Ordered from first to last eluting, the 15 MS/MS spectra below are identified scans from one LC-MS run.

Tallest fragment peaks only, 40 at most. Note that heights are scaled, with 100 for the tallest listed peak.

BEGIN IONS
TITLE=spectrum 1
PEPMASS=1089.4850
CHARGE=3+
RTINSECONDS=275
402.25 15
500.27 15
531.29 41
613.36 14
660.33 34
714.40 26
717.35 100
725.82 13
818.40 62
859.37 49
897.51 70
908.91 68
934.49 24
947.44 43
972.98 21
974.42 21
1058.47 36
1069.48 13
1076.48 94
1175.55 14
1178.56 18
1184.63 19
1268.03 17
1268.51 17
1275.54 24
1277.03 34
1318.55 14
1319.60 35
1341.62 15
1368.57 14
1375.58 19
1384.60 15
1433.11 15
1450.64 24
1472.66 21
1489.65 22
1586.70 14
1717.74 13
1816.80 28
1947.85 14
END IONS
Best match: TLEGVLTGYDEYMNMVMGSVEETGEELNR
Est. probability: 0.99
Mods: none
Calculated mass: 3265.4465 Da
Explained intensity: 70%
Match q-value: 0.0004
Identified fragments:
402.25,y3
531.29,y4
660.33,y5
717.35,y6
818.40,y7
947.44,y8
1076.48,y9
1175.55,y10
1319.60,y12
1450.64,y13
725.82,y13++
1277.03,y22++
500.27,b5
613.36,b6
714.40,b7
934.49,b9
1178.56,b11
1341.62,b12
1472.66,b13
1586.70,b14
1717.74,b15
1816.80,b16
1947.85,b17
1058.47,y9-H2O
1268.03,y22-H2O++
1268.51,y22-NH3++
1318.55,y23-H2O++
1375.58,y24-NH3++

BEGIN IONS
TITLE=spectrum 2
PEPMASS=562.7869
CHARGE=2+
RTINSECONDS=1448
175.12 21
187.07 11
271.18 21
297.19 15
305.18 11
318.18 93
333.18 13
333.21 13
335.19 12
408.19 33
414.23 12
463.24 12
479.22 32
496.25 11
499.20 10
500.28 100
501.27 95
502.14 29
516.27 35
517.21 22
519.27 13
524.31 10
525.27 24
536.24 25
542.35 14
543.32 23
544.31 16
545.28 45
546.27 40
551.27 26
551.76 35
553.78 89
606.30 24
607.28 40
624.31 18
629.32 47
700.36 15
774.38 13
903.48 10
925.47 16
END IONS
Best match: QAGPAAGAPAKEG
Est. probability: 0.99
Mods: none
Calculated mass: 1123.5622 Da
Explained intensity: 50%
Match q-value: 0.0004
Identified fragments:
333.18,y3
501.27,y5
629.32,y7
700.36,y8
925.47,y11
463.24,y11++
496.25,b6
624.31,b8
525.27,b12++
187.07,y2-H2O
408.19,b5-NH3
479.22,b6-NH3
536.24,b7-NH3
606.30,b8-H2O
607.28,b8-NH3
774.38,b10-H2O
516.27,b12-H2O++
553.78,precursor-H2O++
297.19,int. PAK

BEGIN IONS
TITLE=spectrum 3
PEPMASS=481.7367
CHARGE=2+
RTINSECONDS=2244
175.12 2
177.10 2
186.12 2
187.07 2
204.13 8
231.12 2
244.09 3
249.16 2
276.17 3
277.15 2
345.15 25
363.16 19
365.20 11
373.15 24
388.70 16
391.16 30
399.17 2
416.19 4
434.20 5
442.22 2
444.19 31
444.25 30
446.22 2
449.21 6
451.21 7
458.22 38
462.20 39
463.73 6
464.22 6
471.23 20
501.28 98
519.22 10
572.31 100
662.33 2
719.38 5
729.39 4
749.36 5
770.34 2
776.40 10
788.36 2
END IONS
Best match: ADGFAGPATR
Est. probability: 0.99
Mods: none
Calculated mass: 961.4617 Da
Explained intensity: 74%
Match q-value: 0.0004
Identified fragments:
175.12,y1
276.17,y2
444.25,y4
501.28,y5
572.31,y6
719.38,y7
776.40,y8
388.70,y8++
446.22,y9++
187.07,b2
244.09,b3
391.16,b4
462.20,b5
519.22,b6
788.36,b9
373.15,b4-H2O
444.19,b5-H2O
770.34,b9-H2O
363.16,a4
434.20,a5

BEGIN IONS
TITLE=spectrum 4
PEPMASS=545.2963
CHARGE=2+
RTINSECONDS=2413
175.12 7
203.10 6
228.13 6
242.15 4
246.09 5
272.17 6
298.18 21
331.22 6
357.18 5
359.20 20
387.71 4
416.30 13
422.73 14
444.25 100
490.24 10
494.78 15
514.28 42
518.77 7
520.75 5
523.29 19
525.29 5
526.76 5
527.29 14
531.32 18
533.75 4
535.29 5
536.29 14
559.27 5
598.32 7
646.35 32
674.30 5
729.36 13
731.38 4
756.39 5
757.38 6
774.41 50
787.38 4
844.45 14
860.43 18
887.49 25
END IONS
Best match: TTIQDDLKR
Est. probability: 0.99
Mods: none
Calculated mass: 1088.5826 Da
Explained intensity: 41%
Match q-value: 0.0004
Identified fragments:
175.12,y1
416.30,y3
531.32,y4
646.35,y5
774.41,y6
387.71,y6++
887.49,y7
494.78,y8++
203.10,b2
559.27,b5
674.30,b6
787.38,b7
757.38,y6-NH3
298.18,b3-H2O
536.29,precursor-H2O++
242.15,int. IQ
357.18,int. IQD

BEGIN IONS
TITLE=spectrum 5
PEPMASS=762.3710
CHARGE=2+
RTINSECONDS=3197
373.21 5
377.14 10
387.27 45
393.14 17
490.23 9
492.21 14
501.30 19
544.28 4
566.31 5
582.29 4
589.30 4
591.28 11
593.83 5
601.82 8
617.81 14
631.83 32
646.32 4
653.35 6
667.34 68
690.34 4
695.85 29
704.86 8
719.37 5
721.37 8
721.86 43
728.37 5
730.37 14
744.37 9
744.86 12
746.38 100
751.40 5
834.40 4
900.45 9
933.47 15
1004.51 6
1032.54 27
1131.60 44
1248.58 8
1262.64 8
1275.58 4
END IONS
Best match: QGFLSEVM[Oxidation]DKPEK
Est. probability: 0.90
Mods: oxidation on M8
Calculated mass: 1522.7337 Da
Explained intensity: 9%
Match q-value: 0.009
Identified fragments:
373.21,y3
501.30,y4
1248.58,b11
744.37,b7-NH3
730.37,precursor-CH4SO++

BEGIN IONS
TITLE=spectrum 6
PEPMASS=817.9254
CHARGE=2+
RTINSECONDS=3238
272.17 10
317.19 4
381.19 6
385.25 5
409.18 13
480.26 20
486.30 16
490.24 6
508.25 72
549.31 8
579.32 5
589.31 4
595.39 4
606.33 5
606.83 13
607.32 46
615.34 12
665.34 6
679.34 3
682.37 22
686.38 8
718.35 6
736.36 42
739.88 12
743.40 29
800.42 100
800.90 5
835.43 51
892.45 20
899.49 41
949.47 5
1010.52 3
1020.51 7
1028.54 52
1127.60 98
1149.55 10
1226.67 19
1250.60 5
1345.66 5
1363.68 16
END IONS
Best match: GVDHVVEVGGAETLPR
Est. probability: 0.99
Mods: none
Calculated mass: 1633.8424 Da
Explained intensity: 94%
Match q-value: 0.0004
Identified fragments:
272.17,y2
385.25,y3
486.30,y4
615.34,y5
686.38,y6
743.40,y7
800.42,y8
899.49,y9
1028.54,y10
1127.60,y11
1226.67,y12
682.37,y13++
739.88,y14++
409.18,b4
508.25,b5
607.32,b6
736.36,b7
835.43,b8
892.45,b9
949.47,b10
1020.51,b11
1149.55,b12
1250.60,b13
1363.68,b14
1010.52,y10-H2O
490.24,b5-H2O
589.31,b6-H2O
718.35,b7-H2O
1345.66,b14-H2O
381.19,a4
480.26,a5
579.32,a6

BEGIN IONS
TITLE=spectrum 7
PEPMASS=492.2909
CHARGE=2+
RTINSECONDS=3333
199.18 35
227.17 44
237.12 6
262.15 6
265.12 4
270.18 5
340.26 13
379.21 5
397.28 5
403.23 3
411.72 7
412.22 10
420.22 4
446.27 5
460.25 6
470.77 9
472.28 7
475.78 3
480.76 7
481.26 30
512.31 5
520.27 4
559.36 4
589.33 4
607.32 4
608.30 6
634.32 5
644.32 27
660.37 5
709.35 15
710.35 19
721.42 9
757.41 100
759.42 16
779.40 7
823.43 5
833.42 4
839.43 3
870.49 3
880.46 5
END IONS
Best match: ILLGDPEVK
Est. probability: 0.99
Mods: none
Calculated mass: 982.5699 Da
Explained intensity: 53%
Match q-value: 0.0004
Identified fragments:
472.28,y4
644.32,y6
757.41,y7
379.21,y7++
870.49,y8
227.17,b2
340.26,b3
397.28,b4
512.31,b5
199.18,a2

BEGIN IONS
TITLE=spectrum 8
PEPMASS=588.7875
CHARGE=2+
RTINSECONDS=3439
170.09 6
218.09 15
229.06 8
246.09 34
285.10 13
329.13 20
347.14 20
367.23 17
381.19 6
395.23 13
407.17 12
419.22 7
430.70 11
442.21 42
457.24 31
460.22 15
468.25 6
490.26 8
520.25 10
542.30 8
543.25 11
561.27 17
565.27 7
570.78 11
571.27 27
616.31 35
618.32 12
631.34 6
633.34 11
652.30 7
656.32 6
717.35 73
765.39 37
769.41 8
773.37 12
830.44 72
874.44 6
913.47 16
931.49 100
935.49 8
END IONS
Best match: NMTITPGWEK
Est. probability: 0.90
Mods: none
Calculated mass: 1175.5645 Da
Explained intensity: 64%
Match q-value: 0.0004
Identified fragments:
616.31,y5
717.35,y6
830.44,y7
931.49,y8
246.09,b2
347.14,b3
460.22,b4
561.27,b5
913.47,y8-H2O
457.24,y8-H2O++
229.06,b2-NH3
329.13,b3-H2O
442.21,b4-H2O
218.09,a2

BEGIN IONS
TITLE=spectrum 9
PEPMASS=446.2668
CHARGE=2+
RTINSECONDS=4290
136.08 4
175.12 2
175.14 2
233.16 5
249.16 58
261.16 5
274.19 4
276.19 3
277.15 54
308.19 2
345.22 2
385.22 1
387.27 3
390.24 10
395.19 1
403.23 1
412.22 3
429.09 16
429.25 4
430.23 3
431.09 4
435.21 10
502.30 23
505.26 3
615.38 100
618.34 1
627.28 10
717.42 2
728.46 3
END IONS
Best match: YLIDLVR
Est. probability: 0.99
Mods: none
Calculated mass: 890.5226 Da
Explained intensity: 79%
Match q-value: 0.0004
Identified fragments:
175.12,y1
274.19,y2
387.27,y3
502.30,y4
615.38,y5
308.19,y5++
728.46,y6
277.15,b2
390.24,b3
505.26,b4
717.42,b6
249.16,a2
136.08,imm. Y

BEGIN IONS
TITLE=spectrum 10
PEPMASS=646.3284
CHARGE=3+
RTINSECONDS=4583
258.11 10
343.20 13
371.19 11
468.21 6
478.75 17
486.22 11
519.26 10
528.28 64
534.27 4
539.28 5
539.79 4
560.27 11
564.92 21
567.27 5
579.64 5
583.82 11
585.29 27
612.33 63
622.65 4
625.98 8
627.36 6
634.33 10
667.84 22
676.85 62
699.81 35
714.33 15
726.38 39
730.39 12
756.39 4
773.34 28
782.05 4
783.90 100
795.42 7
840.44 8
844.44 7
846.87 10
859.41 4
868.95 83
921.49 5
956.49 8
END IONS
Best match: AEGLDVEGPIPADTLFHR
Est. probability: 0.90
Mods: none
Calculated mass: 1935.9690 Da
Explained intensity: 67%
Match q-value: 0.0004
Identified fragments:
956.49,y8
478.75,y8++
583.82,y10++
612.33,y11++
676.85,y12++
726.38,y13++
783.90,y14++
840.44,y15++
868.95,y16++
579.64,y16+++
622.65,y17+++
258.11,b3
371.19,b4
486.22,b5
585.29,b6
714.33,b7
667.84,y12-H2O++
468.21,b5-H2O
567.27,b6-H2O
343.20,a4

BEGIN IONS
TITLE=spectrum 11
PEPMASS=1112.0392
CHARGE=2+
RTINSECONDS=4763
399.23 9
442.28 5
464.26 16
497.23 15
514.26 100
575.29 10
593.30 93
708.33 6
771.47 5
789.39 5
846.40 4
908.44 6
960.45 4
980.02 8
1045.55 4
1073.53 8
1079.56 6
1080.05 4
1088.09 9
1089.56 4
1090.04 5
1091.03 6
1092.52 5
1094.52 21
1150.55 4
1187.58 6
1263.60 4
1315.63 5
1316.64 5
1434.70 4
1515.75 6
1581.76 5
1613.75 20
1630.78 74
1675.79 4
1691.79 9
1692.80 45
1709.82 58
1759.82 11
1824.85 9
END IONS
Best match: RLEDQFGNINQSLDEFAAR
Est. probability: 0.99
Mods: none
Calculated mass: 2222.0716 Da
Explained intensity: 86%
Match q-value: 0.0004
Identified fragments:
464.26,y4
593.30,y5
708.33,y6
908.44,y8
1150.55,y10
1434.70,y13
1581.76,y14
1709.82,y15
1824.85,y16
399.23,b3
514.26,b4
789.39,b6
846.40,b7
960.45,b8
1073.53,b9
1187.58,b10
1315.63,b11
1515.75,b13
1630.78,b14
1759.82,b15
575.29,y5-H2O
1691.79,y15-H2O
1692.80,y15-NH3
497.23,b4-NH3
1613.75,b14-NH3
1316.64,b11 M+1

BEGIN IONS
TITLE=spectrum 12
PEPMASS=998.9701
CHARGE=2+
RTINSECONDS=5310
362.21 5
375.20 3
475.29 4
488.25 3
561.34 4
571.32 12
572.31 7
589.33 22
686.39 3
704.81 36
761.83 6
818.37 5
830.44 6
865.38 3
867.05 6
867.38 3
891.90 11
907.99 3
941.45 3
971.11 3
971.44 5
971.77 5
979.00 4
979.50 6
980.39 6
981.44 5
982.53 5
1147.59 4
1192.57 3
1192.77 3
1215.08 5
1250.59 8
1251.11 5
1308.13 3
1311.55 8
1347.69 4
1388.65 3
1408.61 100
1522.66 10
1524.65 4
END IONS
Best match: TLFLNPPSFDDFDGGAGAR
Est. probability: 0.90
Mods: none
Calculated mass: 1995.9327 Da
Explained intensity: 72%
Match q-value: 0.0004
Identified fragments:
488.25,y6
865.38,y9
980.39,y10
1311.55,y13
1408.61,y14
704.81,y14++
1522.66,y15
761.83,y15++
818.37,y16++
891.90,y17++
362.21,b3
475.29,b4
589.33,b5
686.39,b6
571.32,b5-H2O
572.31,b5-NH3
561.34,a5
375.20,int. FLN

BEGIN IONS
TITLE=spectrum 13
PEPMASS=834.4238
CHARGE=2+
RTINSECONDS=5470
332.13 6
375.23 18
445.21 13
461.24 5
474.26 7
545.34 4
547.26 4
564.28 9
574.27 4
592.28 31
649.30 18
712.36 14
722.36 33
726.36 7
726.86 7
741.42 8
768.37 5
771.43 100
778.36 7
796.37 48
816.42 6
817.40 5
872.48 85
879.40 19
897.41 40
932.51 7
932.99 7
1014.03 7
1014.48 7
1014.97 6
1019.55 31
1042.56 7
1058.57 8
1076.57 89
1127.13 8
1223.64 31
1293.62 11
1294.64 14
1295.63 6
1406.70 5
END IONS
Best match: LMEAFGFTPEAVLSR
Est. probability: 0.99
Mods: none
Calculated mass: 1666.8389 Da
Explained intensity: 80%
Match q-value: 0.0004
Identified fragments:
375.23,y3
545.34,y5
771.43,y7
872.48,y8
1019.55,y9
1076.57,y10
1223.64,y11
712.36,y13++
445.21,b4
592.28,b5
649.30,b6
796.37,b7
897.41,b8
1293.62,b12
1406.70,b13
1058.57,y10-H2O
574.27,b5-H2O
778.36,b7-H2O
879.40,b8-H2O
564.28,a5
768.37,a7
332.13,int. MEA

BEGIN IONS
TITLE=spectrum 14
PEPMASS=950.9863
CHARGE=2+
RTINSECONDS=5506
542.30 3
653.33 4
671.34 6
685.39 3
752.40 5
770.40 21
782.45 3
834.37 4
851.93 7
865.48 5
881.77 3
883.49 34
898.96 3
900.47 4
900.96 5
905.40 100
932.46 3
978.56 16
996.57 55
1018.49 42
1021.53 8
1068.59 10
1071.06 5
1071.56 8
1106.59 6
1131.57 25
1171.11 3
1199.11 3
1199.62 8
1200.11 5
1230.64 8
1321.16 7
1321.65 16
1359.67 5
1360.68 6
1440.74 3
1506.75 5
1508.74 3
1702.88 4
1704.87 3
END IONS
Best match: TPPVFEVILPMTDEGQK
Est. probability: 0.99
Mods: none
Calculated mass: 1899.9652 Da
Explained intensity: 79%
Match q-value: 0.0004
Identified fragments:
905.40,y8
1018.49,y9
1131.57,y10
1230.64,y11
1359.67,y12
1506.75,y13
1702.88,y15
851.93,y15++
900.47,y16++
542.30,b5
671.34,b6
770.40,b7
883.49,b8
996.57,b9
1440.74,b13
653.33,b6-H2O
752.40,b7-H2O
865.48,b8-H2O
978.56,b9-H2O
685.39,int. PVFEVI
900.96,y16++ M+1
1360.68,y12 M+1

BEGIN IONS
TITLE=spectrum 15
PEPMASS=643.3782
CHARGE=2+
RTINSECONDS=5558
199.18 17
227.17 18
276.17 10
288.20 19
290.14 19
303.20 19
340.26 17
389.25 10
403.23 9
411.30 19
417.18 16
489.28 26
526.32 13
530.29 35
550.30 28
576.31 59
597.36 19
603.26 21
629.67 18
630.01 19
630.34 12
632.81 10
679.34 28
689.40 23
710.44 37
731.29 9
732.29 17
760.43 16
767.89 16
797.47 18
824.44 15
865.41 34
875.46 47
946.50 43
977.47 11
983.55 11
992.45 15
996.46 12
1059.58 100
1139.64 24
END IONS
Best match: LILADALSWGVK
Est. probability: 0.99
Mods: none
Calculated mass: 1284.7442 Da
Explained intensity: 62%
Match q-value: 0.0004
Identified fragments:
303.20,y3
489.28,y4
576.31,y5
689.40,y6
760.43,y7
875.46,y8
946.50,y9
1059.58,y10
530.29,y10++
227.17,b2
340.26,b3
411.30,b4
526.32,b5
597.36,b6
710.44,b7
797.47,b8
983.55,b9
1139.64,b11
199.18,a2

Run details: Protease used: trypsin. The peptide ions were fragmented by CID; the mass spectrometer was LTQ Orbitrap Velos.